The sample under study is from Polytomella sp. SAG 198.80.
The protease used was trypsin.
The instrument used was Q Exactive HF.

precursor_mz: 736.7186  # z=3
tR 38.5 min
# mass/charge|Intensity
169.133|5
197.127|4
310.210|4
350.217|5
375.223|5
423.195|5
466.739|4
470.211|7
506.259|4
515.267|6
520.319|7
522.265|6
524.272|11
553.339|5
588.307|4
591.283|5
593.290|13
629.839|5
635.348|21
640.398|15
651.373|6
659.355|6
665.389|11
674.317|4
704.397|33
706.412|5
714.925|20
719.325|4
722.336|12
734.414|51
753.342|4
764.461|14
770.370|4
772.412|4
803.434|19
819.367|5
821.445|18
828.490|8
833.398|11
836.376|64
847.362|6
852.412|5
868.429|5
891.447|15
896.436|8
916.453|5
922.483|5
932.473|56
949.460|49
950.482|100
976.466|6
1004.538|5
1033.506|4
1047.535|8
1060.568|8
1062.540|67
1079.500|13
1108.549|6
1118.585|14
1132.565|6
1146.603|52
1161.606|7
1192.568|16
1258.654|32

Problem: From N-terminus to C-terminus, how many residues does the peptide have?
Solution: A total of 20 residues.

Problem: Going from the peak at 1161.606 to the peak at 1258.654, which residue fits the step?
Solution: They sit 97.048 apart, and that matches proline (P) (residue mass 97.053).

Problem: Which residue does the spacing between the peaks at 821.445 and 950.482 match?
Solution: Gap 129.037: glutamate (E), residue mass 129.043.

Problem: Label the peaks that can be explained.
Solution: 375.223 y3, 506.259 y4, 593.290 y5, 722.336 y6, 836.376 y7, 949.460 y8, 1062.540 y9, 1161.606 y10, 1258.654 y11, 629.839 y11++, 350.217 b3, 520.319 b5, 635.348 b6, 734.414 b7, 821.445 b8, 950.482 b9, 1047.535 b10, 524.272 b10++, 1146.603 b11, 803.434 b8-H2O, 932.473 b9-H2O, 466.739 b9-H2O++, 515.267 b10-H2O++, 169.133 internal PV-CO, 197.127 internal PV, 310.210 internal PVL, 423.195 internal HGLD

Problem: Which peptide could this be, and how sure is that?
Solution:
1. IVHGLDVSEPVLLNESMVEK | very strong

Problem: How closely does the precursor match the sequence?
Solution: The theoretical m/z is 736.7242, which gives an error of -7.6 ppm.

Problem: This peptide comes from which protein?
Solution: Probable acetate kinase (PPAR00522_LOCUS19293, A0A7S0VF08, Polytomella parva), residues 103 to 122.

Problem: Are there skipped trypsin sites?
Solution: No missed sites.

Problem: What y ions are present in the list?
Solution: y3, y4, y5, y6, y7, y8, y9, y10 and y11.